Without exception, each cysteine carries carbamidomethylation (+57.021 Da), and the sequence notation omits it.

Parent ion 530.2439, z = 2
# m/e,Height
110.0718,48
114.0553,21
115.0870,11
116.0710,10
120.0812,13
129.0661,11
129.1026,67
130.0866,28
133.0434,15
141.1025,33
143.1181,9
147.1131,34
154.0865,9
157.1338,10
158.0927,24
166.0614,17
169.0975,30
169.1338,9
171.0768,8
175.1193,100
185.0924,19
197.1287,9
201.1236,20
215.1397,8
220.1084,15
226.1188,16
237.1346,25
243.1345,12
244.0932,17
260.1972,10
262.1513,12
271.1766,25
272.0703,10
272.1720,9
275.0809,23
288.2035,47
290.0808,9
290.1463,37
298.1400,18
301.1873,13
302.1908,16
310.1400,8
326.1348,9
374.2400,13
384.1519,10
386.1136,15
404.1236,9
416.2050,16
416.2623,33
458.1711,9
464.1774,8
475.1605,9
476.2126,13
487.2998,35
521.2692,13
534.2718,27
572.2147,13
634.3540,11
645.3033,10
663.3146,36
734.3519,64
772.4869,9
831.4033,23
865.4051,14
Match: [Acetyl]-ADPAECNIK (confidence 99%)
Modifications: acetylation on the N-terminus
Molecular formula: C43H70N12O17S
Error: +2.8 ppm
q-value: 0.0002
Taxon: Mus musculus
Fragment annotation:
* 114.0553 = b1
* 129.1026 = y1-18
* 130.0866 = y1-17
* 133.0434 = Imm-C(cam)
* 147.1131 = y1
* 260.1972 = y2
* 298.1400 = a3
* 326.1348 = b3
* 374.2400 = y3
* 386.1136 = int ECN-18
* 404.1236 = int ECN
* 416.2050 = y7^2+
* 458.1711 = int PAEC
* 475.1605 = int AECN
* 534.2718 = y4
* 572.2147 = int PAECN
* 645.3033 = y5-18
* 663.3146 = y5
* 734.3519 = y6
* 831.4033 = y7

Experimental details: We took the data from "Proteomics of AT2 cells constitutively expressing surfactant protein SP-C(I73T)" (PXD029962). Sample from Mus musculus. The sample: strain: C57BL/6J; material: isolated lung alveolar type 2 cells; genotype: wild type (WT/CreERT). Enzyme: trypsin. Fragmentation by HCD; spectra measured on Q Exactive HF.